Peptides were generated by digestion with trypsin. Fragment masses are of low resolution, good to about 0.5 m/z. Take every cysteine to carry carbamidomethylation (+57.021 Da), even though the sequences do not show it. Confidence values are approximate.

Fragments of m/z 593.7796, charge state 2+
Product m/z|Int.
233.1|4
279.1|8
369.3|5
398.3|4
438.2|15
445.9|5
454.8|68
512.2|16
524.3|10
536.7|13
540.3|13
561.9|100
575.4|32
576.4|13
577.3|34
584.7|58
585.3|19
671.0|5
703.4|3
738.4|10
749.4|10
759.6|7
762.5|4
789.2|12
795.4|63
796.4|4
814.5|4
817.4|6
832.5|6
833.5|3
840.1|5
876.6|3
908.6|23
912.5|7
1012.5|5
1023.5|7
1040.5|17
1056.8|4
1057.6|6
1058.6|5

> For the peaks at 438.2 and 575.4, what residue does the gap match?
The spacing of 137.2 matches histidine (H), whose residue mass is 137.1.

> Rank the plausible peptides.
* YDIGYHYQK - 0.99

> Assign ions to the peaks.
279.1 b2
398.3 y6^2
438.2 y3
454.8 y7^2
512.2 y8^2
575.4 y4
576.4 y4 13C
584.7 precursor-18^2
738.4 y5
749.4 b6
795.4 y6
796.4 y6 13C
908.6 y7
912.5 b7
1012.5 a8
1040.5 b8

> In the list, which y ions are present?
y3, y4, y5, y6, y7 and y8.

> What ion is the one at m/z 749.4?
Ion: b6. m/z: 749.4. Corresponds to the first 6 residues (YDIGYH), charge 1+.

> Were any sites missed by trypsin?
Missed sites: 0.

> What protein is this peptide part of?
Heme oxygenase (staphylobilin-producing) 2 (isdI, A6QDF1), residues 100 to 108.